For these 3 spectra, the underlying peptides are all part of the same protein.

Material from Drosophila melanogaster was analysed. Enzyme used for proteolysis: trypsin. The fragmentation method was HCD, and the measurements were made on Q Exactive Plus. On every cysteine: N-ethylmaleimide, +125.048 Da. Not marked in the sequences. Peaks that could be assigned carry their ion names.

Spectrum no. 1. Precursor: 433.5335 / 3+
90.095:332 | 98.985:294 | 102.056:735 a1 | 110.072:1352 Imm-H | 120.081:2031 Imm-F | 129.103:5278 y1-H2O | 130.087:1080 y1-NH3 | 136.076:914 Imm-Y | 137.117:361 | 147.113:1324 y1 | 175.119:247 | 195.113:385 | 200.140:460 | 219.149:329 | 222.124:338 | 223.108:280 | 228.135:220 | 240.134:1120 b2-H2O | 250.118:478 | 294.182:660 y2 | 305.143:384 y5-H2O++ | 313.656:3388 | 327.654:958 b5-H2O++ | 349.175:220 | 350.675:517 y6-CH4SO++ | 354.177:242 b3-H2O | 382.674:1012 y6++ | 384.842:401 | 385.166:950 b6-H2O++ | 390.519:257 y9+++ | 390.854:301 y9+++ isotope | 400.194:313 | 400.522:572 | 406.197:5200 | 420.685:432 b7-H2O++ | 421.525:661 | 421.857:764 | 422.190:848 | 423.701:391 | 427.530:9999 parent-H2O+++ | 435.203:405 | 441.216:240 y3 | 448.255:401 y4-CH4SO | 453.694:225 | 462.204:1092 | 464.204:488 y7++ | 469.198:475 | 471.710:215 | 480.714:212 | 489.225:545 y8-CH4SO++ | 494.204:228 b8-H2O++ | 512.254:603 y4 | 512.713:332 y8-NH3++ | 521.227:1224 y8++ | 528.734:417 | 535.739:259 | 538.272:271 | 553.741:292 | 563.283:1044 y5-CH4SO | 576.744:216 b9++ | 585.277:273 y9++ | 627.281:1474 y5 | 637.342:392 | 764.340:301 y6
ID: EKNYHDAM[+15.9949]FK
Est. probability: 99%
Also possible: n/a

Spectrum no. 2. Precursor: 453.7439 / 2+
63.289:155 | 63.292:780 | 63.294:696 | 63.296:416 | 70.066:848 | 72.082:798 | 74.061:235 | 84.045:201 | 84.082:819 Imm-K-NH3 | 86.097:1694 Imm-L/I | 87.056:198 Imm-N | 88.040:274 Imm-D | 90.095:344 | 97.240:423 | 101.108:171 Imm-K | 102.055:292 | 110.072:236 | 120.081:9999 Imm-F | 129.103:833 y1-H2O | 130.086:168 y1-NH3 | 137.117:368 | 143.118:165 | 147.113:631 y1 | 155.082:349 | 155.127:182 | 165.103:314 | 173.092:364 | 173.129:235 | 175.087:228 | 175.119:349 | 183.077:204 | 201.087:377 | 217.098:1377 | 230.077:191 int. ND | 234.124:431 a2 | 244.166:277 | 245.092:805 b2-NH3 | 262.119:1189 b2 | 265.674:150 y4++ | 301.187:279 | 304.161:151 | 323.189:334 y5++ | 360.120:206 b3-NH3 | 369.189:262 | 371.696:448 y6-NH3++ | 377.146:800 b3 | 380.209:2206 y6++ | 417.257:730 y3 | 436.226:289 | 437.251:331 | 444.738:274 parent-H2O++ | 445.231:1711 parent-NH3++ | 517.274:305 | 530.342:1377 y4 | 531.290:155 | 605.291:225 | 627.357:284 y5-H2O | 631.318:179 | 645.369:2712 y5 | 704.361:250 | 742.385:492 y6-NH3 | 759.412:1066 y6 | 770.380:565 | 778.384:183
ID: FNDLNRK
Est. probability: 95%
Also possible: n/a

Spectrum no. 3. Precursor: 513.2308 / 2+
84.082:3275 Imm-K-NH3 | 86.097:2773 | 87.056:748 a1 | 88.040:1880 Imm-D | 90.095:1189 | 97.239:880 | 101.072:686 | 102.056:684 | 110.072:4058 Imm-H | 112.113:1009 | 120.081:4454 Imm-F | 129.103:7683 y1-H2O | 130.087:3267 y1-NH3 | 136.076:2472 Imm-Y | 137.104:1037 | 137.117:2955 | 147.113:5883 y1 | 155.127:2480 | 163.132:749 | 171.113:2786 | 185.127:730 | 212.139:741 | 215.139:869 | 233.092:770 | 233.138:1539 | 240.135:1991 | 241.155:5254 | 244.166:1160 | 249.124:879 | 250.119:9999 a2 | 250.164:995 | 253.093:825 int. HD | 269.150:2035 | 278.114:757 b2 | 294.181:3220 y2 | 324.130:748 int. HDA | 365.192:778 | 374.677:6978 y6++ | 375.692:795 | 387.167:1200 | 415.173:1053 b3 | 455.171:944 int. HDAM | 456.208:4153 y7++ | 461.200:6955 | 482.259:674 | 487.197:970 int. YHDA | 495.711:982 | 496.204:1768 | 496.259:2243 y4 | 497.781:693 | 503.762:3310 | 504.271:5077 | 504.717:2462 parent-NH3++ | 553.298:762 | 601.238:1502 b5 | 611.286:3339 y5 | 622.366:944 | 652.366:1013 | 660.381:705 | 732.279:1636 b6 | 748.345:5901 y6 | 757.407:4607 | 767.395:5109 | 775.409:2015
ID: NYHDAMFK
Est. probability: 99%
Also possible: n/a

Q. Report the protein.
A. Eukaryotic translation initiation factor 3 subunit L (eIF3l, Q9VTU4).

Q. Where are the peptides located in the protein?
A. EKNYHDAMFK (363-372), NYHDAMFK (365-372), FNDLNRK (527-533).

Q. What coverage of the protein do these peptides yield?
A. Coverage 3% (17/539 residues).